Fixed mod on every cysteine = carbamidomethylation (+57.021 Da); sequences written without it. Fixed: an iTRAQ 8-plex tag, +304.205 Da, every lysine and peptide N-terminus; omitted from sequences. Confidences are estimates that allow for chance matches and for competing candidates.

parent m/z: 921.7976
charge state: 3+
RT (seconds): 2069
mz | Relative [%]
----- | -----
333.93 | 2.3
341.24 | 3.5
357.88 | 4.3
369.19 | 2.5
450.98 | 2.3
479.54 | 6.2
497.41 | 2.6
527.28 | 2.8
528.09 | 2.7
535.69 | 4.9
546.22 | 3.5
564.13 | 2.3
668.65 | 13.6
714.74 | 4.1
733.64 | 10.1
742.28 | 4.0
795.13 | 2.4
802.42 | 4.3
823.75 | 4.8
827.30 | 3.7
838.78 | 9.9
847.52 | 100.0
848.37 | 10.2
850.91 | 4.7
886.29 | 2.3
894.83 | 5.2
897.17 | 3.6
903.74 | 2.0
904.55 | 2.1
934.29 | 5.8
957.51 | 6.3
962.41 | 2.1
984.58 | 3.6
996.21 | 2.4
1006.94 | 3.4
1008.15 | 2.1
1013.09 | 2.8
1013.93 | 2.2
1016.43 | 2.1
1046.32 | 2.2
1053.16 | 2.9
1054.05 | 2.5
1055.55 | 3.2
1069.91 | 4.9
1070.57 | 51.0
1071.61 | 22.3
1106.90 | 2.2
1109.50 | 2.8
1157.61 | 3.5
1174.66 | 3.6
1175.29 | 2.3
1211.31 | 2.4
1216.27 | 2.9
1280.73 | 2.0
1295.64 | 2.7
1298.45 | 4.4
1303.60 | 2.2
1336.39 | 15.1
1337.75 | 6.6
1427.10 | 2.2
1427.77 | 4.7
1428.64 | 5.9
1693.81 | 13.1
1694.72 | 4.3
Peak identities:
| m/z | ion |
|---|---|
| 341.24 | y3++ +DDK |
| 1336.39 | y9 |
| 668.65 | y9++ |
| 733.64 | y10++ +E |
| 1693.81 | y12 +PM |
| 847.52 | y12++ |
| 1109.50 | y17++ |
| 546.22 | b2 +LQ |
| 957.51 | b6 |
| 1070.57 | b7 +I |
| 1427.77 | b10 +PME |
| 1280.73 | b9-H2O |
| 838.78 | y12-H2O++ or y12-NH3++ |
| 1071.61 | b7 isotope |
| 1694.72 | y12 isotope |
First choice: LQPENAIPMEPWN[Deamidated]GEADDK - high, 95%
PTMs: deamidation on N13
Calculated monoisotopic mass: 2762.3683 Da
Precursor error: +1.0 ppm
Source protein: Mitochondrial import inner membrane translocase subunit TIM50 (TIM50, Q02776)
Location: 301-319
Protein's organism: Saccharomyces cerevisiae
Observed mass: 2762.371 Da

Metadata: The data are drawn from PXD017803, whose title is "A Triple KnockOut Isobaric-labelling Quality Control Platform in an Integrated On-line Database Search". Taxonomy: Saccharomyces cerevisiae. Cleavage enzyme: trypsin. The peptide ions were fragmented by CID. The fragment scans are low resolution (about ±0.5 m/z).